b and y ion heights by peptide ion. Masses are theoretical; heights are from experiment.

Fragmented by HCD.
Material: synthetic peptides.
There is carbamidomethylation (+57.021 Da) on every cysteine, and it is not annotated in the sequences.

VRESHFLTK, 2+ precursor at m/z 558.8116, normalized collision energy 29
147.113 49 y1+
248.160 99 y2+
305.159 27 b5++
361.245 23 y3+
378.693 94 b6++
435.235 56 b7++
472.251 24 b4+
485.759 32 b8++
508.313 17 y4+
609.310 63 b5+
732.404 6 y6+
756.379 48 b6+
861.446 6 y7+
869.463 100 b7+
970.510 20 b8+

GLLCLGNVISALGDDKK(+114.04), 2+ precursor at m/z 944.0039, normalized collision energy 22
171.113 3 b2+
261.156 17 y1+
284.197 6 b3+
389.251 14 y2+
444.228 18 b4+
504.278 20 y3+
557.312 22 b5+
614.333 10 b6+
619.305 9 y4+
676.326 62 y5+
722.394 3 y13++
728.376 7 b7+
789.410 32 y6+
802.409 52 y14++
827.444 35 b8+
858.951 38 y15++
860.447 25 y7+
915.493 12 y16++
940.528 37 b9+
947.479 100 y8+
1027.560 15 b10+
1060.563 72 y9+
1098.598 18 b11+
1159.632 19 y10+
1211.682 27 b12+
1273.675 17 y11+
1330.696 50 y12+
1383.730 7 b14+
1443.780 15 y13+
1498.757 7 b15+
1603.811 8 y14+
1626.852 7 b16+

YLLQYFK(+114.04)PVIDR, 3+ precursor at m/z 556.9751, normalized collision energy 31
175.119 7 y1+
277.155 18 b2+
290.146 2 y2+
300.179 14 y5++
403.230 11 y3+
421.248 10 y6++
494.782 4 y7++
502.298 7 y4+
518.297 4 b4+
576.314 7 y8++
599.351 100 y5+
640.343 4 y9++
681.361 4 b5+
696.885 11 y10++
753.427 2 y11++
828.429 4 b6+
841.489 8 y6+
988.557 8 y7+
1070.567 1 b7+
1151.621 10 y8+

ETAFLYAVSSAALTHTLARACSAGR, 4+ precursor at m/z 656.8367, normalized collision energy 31
175.119 7 y1+
231.098 6 b2+
232.140 1 y2+
302.135 10 b3+
390.210 2 y4+
449.203 6 b4+
519.276 5 y15+++
531.777 6 y10++
548.286 10 y16+++
562.287 4 b5+
577.297 29 y17+++
600.307 15 y11++
610.320 19 y18+++
633.999 15 y19+++
650.831 24 y12++
688.353 20 y20+++
692.369 1 b20+++
707.373 25 y13++
726.048 5 y21+++
742.891 33 y14++
778.410 27 y15++
798.402 2 b23+++
821.926 34 y16++
865.442 100 y17++
914.976 39 y18++
950.495 31 y19++
1032.026 12 y20++
1088.568 4 y21++

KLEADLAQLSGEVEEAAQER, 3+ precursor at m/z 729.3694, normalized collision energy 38
175.119 45 y1+
242.186 3 b2+
304.162 14 y2+
371.211 12 b7++
432.220 24 y3+
442.266 4 b4+
503.257 46 y4+
557.293 26 b5+
574.294 75 y5+
670.377 55 b6+
703.337 79 y6+
741.414 44 b7+
832.380 100 y7+
869.473 64 b8+
931.448 53 y8+
982.557 14 b9+
1060.491 11 y9+
1117.512 35 y10+
1126.610 3 b11+
1204.544 38 y11+
1255.653 9 b12+
1317.628 4 y12+

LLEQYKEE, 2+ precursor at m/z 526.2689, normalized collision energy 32
148.060 18 y1+
227.175 81 b2+
277.103 7 y2+
356.218 8 b3+
405.198 100 y3+
484.277 4 b4+
568.261 70 y4+
696.320 27 y5+
825.362 73 y6+
904.477 4 b7+
938.447 22 y7+

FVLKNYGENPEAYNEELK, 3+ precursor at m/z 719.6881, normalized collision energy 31
147.113 20 y1+
247.144 88 b2+
260.197 20 y2+
360.228 10 b3+
389.239 11 y3+
518.282 14 y4+
546.764 96 y9++
602.366 10 b5+
603.786 4 y10++
632.325 34 y5+
763.370 2 b13++
765.429 8 b6+
778.349 4 y13++
795.388 63 y6+
820.391 10 b14++
822.451 3 b7+
866.425 100 y7+
899.418 18 y15++
951.493 10 b8+
955.960 13 y16++
995.468 34 y8+
1005.494 3 y17++
1005.976 3 b17++
1065.536 15 b9+
1092.521 85 y9+
1206.564 12 y10+
1335.606 3 y11+
1392.628 13 y12+
1555.691 16 y13+

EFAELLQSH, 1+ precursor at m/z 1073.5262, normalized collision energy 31
156.077 81 y1+
243.109 100 y2+
277.118 19 b2+
348.155 39 b3+
371.167 80 y3+
477.198 86 b4+
484.251 88 y4+
590.282 70 b5+
597.336 36 y5+
703.366 39 b6+
726.378 17 y6+
797.415 17 y7+

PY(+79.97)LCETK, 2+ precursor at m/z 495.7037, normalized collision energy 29
147.113 55 y1+
248.160 100 y2+
341.090 71 b2+
377.203 5 y3+
454.174 56 b3+
537.234 16 y4+
614.204 54 b4+
650.318 44 y5+
743.247 80 b5+
844.295 14 b6+
893.347 58 y6+